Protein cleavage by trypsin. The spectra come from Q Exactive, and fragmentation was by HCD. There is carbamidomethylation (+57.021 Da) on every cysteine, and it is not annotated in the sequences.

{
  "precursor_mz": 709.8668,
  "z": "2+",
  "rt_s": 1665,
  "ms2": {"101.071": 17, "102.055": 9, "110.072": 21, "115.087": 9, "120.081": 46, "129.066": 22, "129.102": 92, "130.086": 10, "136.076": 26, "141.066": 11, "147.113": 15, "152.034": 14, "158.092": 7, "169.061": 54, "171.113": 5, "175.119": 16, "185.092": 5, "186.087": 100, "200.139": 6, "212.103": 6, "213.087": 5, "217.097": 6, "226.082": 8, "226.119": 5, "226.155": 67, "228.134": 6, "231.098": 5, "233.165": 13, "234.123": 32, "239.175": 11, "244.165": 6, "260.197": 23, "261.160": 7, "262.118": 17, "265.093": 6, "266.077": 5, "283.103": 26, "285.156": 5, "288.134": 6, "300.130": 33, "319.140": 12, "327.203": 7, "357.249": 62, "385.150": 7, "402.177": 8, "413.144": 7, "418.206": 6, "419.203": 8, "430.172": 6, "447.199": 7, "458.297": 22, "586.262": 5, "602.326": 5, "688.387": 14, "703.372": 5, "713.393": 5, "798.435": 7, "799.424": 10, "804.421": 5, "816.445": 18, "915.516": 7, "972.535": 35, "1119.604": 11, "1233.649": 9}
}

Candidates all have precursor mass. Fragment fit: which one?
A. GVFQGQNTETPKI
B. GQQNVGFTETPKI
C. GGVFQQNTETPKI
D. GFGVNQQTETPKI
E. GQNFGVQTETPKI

Choose E, GQNFGVQTETPKI. Looking at matched b and y ions, we get 4 for A, 6 for B, 4 for C, 6 for D and 12 for E.

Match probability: 99%
Peak labels:
101.071: immonium Q
102.055: immonium E
120.081: immonium F
158.092: a2
169.061: b2-NH3
186.087: b2
200.139: int(VQ-CO)
213.087: int(TE-H2O)
226.155: int(PK)
228.134: int(VQ)
231.098: int(TE)
234.123: int(NF-CO)
260.197: y2
262.118: int(NF)
283.103: b3-NH3
285.156: int(GVQ)
300.130: b3
319.140: int(NFG)
327.203: int(TPK)
357.249: y3
418.206: int(NFGV)
419.203: a4
430.172: b4-NH3
447.199: b4
458.297: y4
586.262: b6-NH3
688.387: y6
798.435: y7-H2O
799.424: y7-NH3
816.445: y7
915.516: y8
972.535: y9
1119.604: y10
1233.649: y11